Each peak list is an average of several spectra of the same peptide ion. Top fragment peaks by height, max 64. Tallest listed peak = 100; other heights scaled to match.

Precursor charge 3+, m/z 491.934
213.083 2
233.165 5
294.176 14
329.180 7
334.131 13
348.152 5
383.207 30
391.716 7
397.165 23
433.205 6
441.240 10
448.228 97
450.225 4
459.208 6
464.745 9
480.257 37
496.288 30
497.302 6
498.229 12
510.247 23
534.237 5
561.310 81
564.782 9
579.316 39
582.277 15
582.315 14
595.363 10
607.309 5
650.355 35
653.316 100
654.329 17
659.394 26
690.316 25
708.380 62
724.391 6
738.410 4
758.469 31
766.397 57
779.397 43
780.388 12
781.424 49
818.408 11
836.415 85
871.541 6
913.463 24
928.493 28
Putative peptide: AGKPSPDIFLAAMR
How sure: fairly high
Modified residues: none | Molecular formula: C66H108N18O18S | Monoisotopic mass: 1472.7810 Da | Bonds covered: 5 of 13 | Order taken from the database: A1-S5, P6-D7, A11-R14
Peak identities: b7+ 653.316; y4+ 448.228; y5+ 561.310; y6+ 708.380; b8+ 766.397; b9+ 913.463; internal PSPDI 510.247; internal PSPD 397.165; b7+ 13C 654.329; b5+ 441.240; a8+ 738.410; internal PD 213.083

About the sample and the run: The sample was prepared from Zea mays. For these spectra the fragmentation method was CID.